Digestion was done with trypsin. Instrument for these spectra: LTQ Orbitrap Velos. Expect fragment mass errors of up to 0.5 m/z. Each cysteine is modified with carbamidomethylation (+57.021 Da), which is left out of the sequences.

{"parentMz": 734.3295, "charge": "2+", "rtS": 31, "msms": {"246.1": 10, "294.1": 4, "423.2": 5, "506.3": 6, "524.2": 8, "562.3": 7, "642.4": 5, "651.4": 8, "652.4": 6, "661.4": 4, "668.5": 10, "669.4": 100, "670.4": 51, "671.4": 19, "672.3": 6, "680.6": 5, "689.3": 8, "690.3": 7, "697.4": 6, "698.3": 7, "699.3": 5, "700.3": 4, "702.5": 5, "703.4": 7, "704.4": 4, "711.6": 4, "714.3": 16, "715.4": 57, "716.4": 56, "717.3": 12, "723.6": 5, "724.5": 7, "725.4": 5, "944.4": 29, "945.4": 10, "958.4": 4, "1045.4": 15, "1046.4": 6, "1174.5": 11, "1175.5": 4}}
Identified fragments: no ion series assigned
Ranking: unknown
Precursor neutral mass: 1466.644 Da